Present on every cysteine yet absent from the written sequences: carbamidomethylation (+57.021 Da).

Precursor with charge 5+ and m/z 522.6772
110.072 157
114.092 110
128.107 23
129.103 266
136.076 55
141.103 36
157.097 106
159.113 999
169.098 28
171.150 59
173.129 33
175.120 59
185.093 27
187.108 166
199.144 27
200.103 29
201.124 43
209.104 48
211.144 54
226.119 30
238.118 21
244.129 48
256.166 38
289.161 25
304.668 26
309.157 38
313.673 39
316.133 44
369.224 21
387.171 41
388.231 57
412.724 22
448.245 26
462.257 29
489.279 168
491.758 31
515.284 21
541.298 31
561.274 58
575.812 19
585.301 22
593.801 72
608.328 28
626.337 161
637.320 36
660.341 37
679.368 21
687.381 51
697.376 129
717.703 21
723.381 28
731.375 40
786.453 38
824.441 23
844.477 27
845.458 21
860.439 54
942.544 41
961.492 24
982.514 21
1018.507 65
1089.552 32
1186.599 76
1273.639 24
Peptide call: SVGVVTTTRVQHASPAGTYAHTVNR [99%]
Mods: none; Calculated monoisotopic mass: 2608.3470 Da; Share of listed intensity explained: 76%; Observed mass: 2608.350 Da; Residues the ladder does not order: S1-V2, V4-A13
Peaks accounted for: {"imm(H)": 110.072, "int(VG-CO)": 129.103, "imm(Y)": 136.076, "int(VG)": 157.097, "a2": 159.113, "b2-H2O": 169.098, "int(VV-CO)": 171.150, "int(VT-CO)": 173.129, "y1": 175.120, "int(SP)": 185.093, "b2": 187.108, "int(VV)": 199.144, "int(VT)": 201.124, "int(HA)": 209.104, "b3-H2O": 226.119, "b3": 244.129, "int(VGV)": 256.166, "y2": 289.161, "y5-H2O²⁺": 304.668, "y5²⁺": 313.673, "y3": 388.231, "y4": 489.279, "y11²⁺": 593.801, "y5-H2O": 608.328, "y5": 626.337, "y12²⁺": 637.320, "y6-H2O": 679.368, "y6": 697.376, "y7": 860.439, "y8": 961.492, "y9": 1018.507, "y10": 1089.552, "y11": 1186.599, "y12": 1273.639}

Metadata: Source species: Homo sapiens. enzyme=trypsin. Precursor fragmentation: HCD.